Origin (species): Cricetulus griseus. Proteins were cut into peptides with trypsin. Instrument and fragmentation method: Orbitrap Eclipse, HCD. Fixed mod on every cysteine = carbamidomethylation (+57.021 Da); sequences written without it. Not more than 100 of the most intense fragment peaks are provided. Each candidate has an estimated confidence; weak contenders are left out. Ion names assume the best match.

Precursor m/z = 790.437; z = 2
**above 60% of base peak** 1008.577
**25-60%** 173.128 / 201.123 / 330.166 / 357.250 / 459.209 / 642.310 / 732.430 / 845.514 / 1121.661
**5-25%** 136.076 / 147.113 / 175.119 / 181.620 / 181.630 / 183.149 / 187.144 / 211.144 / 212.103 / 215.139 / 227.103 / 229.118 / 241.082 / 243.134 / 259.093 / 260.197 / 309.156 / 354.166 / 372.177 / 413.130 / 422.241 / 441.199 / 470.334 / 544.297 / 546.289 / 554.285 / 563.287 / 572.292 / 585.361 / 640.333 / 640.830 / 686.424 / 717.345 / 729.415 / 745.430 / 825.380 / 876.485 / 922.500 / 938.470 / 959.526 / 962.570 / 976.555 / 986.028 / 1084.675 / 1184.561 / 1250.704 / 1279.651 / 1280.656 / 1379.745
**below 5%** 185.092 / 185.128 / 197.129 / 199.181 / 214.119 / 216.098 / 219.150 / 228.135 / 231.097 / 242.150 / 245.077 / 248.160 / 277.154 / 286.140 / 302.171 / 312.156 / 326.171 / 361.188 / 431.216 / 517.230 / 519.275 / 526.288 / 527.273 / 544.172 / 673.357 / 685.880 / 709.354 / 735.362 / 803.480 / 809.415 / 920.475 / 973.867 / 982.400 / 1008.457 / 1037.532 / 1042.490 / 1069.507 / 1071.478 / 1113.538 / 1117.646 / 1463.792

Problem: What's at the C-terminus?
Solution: Lysine (K)

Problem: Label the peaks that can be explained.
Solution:
y1 +K	147.113
y2 +I	260.197
y3 +P	357.250
y4 +L	470.334
y5 +S(+27.99)	585.361
y6 +F	732.430
y7 +L	845.514
y8 +Y	1008.577
y9 +I	1121.661
y10 +E	1250.704
y11 +E	1379.745
b2 +SL	201.123
b3 +E	330.166
b4 +E	459.209
b5 +I	572.292
b6 +Y	735.362
b3-H2O	312.156
b4-H2O	441.199
b5-H2O	554.285
b6-H2O	717.345
a2	173.128
a3	302.171
a4	431.216
a5	544.297
int(LP-CO)	183.149
int(LP)	211.144
int(LE-CO)	215.139
int(S(+27.99)L)	229.118
int(EE-CO)	231.097
int(EE-H2O)	241.082
int(LE)	243.134
int(EE)	259.093
int(IY)	277.154
int(S(+27.99)LP)	326.171
int(LEE-H2O)	354.166
int(LEE)	372.177
Y immonium	136.076

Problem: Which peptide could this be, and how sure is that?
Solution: SLEEIYLFS(+27.99)LPIK [90%]

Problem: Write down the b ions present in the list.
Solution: b2, b3, b4, b5 and b6.